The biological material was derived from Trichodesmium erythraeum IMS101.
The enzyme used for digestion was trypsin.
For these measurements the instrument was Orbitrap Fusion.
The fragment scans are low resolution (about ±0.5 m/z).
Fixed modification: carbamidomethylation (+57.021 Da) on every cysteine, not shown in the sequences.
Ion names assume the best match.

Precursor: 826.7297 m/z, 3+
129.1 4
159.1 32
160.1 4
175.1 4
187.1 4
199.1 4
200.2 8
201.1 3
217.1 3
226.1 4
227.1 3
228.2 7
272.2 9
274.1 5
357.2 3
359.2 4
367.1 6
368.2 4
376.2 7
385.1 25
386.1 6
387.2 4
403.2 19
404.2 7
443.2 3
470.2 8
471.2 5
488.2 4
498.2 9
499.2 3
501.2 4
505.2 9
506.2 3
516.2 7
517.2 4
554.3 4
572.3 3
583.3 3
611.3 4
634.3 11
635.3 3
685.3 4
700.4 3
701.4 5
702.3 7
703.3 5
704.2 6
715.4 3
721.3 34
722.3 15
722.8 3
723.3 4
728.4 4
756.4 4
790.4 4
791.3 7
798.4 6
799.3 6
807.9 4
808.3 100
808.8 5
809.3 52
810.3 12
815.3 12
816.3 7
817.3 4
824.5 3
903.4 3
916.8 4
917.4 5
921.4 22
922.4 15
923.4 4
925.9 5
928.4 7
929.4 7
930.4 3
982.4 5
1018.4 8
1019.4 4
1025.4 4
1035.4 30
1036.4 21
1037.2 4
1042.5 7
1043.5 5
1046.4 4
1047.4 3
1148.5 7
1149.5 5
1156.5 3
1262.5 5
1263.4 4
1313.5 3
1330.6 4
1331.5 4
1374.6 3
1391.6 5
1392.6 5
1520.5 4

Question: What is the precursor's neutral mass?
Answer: 2477.167 Da [(m/z − 1.00728) × 3].

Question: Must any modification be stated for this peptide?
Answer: No modifications to list.

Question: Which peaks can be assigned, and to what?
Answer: 175.1 (y1 +R), 376.2 (y3 +NS), 505.2 (y4 +E), 634.3 (y5 +E), 721.3 (y6 +S), 808.3 (y7 +S), 921.4 (y8 +I), 1035.4 (y9 +N), 1148.5 (y10 +L), 1262.5 (y11 +N), 1391.6 (y12 +E), 217.1 (b2 +ES), 403.2 (b3 +W), 516.2 (b4 +I), 1330.6 (b11), 704.2 (y6-NH3), 790.4 (y7-H2O), 791.3 (y7-NH3), 903.4 (y8-H2O), 1018.4 (y9-NH3), 385.1 (b3-H2O), 498.2 (b4-H2O), 611.3 (b5-H2O), 159.1 (imm W), 386.1 (b3-H2O 13C), 404.2 (b3 13C), 499.2 (b4-H2O 13C), 506.2 (y4 13C), 635.3 (y5 13C), 922.4 (y8 13C), 1019.4 (y9-NH3 13C), 1036.4 (y9 13C), 1149.5 (y10 13C), 1263.4 (y11 13C), 1331.5 (b11 13C), 1392.6 (y12 13C)

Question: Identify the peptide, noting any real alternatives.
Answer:
* ESWILSNKEENLNISSEENSR | 0.99

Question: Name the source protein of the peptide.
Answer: Isocitrate dehydrogenase [NADP] (Tery_0071, Q11A94), residues 269 to 289.

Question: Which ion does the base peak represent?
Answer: At m/z 808.3: y7, corresponding to the last 7 residues (SSEENSR), charge 1+.